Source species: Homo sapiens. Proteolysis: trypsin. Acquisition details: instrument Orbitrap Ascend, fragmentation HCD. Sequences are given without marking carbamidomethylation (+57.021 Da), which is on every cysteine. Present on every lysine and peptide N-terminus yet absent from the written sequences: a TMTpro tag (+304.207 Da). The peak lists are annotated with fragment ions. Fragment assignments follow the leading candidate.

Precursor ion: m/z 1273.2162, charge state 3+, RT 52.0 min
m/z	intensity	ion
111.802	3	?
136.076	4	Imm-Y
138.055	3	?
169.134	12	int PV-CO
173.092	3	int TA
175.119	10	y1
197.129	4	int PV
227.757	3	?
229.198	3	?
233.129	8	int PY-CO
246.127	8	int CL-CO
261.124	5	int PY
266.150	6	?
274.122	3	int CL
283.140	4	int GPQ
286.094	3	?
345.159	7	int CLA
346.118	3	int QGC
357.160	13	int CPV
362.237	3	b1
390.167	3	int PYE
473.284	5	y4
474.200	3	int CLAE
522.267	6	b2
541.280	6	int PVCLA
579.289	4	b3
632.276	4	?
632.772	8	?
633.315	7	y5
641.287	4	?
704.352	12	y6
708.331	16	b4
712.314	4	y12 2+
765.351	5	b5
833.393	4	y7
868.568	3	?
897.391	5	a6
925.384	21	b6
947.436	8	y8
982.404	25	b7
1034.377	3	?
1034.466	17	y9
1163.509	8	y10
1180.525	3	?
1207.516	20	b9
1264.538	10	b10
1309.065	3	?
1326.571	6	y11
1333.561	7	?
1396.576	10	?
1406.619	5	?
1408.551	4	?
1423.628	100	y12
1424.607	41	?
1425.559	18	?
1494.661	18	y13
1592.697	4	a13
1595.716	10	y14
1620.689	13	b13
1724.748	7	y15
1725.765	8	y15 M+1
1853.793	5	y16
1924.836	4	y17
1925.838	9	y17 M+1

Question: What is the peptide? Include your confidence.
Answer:
#1 GCGEGCGPQGCPVCLAEETAPYESNEACGQLR: 0.99

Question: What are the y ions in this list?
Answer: y1, y4, y5, y6, y7, y8, y9, y10, y11, y12, y13, y14, y15, y16 and y17.